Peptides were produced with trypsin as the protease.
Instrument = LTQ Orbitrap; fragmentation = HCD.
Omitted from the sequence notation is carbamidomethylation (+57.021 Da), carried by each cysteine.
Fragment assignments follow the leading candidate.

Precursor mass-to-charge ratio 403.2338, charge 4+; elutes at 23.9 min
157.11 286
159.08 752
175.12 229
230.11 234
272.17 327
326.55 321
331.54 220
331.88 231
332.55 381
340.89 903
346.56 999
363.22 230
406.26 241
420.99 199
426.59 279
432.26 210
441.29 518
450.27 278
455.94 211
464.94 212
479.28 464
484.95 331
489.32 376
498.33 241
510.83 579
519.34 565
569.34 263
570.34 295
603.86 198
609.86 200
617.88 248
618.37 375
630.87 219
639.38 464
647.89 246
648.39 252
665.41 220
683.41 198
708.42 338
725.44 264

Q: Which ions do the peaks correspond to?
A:
- 157.11: y1-H2O
- 159.08: SA internal
- 175.12: y1
- 230.11: SAA internal
- 272.17: y2
- 346.56: y8+++
- 363.22: y6++
- 432.26: y11+++
- 455.94: y12+++
- 479.28: b13+++
- 484.95: y13+++
- 510.83: y8-NH3++
- 519.34: y8++
- 603.86: y10-NH3++
- 639.38: y11-NH3++
- 647.89: y11++
- 648.39: y11++ iso1
- 683.41: y12++
- 708.42: y6-NH3
- 725.44: y6

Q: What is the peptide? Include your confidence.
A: [Dimethyl]-ESAAADK[Dimethyl]RPTVRPR
ID confidence: good, 90%